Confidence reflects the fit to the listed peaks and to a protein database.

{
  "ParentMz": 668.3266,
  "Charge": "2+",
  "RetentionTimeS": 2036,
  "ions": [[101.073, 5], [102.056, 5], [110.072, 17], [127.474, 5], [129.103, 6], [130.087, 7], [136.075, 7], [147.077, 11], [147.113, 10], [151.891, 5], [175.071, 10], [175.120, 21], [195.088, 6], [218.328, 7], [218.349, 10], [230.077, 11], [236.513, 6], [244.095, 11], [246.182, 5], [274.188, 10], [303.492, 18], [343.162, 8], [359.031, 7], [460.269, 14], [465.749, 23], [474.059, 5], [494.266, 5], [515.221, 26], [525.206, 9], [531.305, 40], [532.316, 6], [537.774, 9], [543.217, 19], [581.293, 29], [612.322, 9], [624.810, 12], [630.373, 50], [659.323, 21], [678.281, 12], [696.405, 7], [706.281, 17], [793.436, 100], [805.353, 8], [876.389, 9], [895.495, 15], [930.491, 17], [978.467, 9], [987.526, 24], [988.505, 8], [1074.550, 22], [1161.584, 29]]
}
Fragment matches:
175.120	y1
274.188	y2
460.269	y3
531.305	y4
630.373	y5
793.436	y6
930.491	y7
465.749	y7^2
987.526	y8
494.266	y8^2
1074.550	y9
537.774	y9^2
1161.584	y10
581.293	y10^2
624.810	y11^2
175.071	b2
543.217	b6
706.281	b7
805.353	b8
876.389	b9
244.095	b3-18
525.206	b6-18
147.077	a2
515.221	a6
678.281	a7
659.323	precursor-18^2
195.088	internal GH
110.072	immonium H
136.075	immonium Y
Ranking: {"SSSSGHYVAWVR": "near certain, 99%"}
Elemental formula: C59H86N18O18 | Theoretical neutral mass: 1334.6367 Da | Precursor mass error: +1.4 ppm | Backbone bonds with an ion: 11 of 11 | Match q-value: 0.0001 | Protein's organism: Drosophila melanogaster | Precursor neutral mass: 1334.639 Da | Order not shown by the fragments: none

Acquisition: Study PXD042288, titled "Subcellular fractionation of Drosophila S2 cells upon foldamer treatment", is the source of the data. The sample originates from Drosophila melanogaster. The sample: material: cultured cells; medium: Schneider's Drosophila medium; time: 48 h. Protease for the digest: trypsin. Recorded with HCD fragmentation (instrument: Q Exactive HF).